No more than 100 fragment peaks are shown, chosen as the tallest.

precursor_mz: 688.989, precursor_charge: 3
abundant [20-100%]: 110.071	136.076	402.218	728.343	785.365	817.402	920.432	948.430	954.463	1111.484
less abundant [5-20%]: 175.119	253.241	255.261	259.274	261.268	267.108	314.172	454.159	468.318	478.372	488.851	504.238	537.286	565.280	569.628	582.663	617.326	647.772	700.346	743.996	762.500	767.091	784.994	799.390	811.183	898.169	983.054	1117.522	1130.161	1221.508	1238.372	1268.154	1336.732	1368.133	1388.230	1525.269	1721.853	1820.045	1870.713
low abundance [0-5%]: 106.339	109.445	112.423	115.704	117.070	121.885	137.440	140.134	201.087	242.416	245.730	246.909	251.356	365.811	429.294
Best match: [TMT6plex]-GDYYGYYHEAIEAER
Reliability: 99%
Next best: none found
Modified residues: a TMT 6/10/11-plex tag on the N-terminus
Formula: C91[13C]4H130N21[15N]O30
Share of listed intensity explained: 69%
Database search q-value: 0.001
Protein's organism: Mytilus galloprovincialis
Precursor neutral mass: 2063.945 Da
Peaks accounted for: imm(H) at 110.071, imm(Y) at 136.076, y1 at 175.119, internal EA at 201.087, internal HE at 267.108, internal EAI at 314.172, b2 at 402.218, y4 at 504.238, a3 at 537.286, b3 at 565.280, y5 at 617.326, a4 at 700.346, b4 at 728.343, b5 at 785.365, y7-H2O at 799.390, y7 at 817.402, a6 at 920.432, b6 at 948.430, y8 at 954.463, b7 at 1111.484, y9 at 1117.522

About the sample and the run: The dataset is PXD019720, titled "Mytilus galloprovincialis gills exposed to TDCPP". Source species: Mytilus galloprovincialis. Recorded for this sample: run type: fraction series; material: gills; mixed conditions: control, solvent control (acetone) and TDCPP 10 µg/L at 7 and 28 days; extract: high pH reversed-phase peptide fraction; fraction: fraction 2. Enzymatic digestion was performed using trypsin. Recorded on LTQ Orbitrap Elite.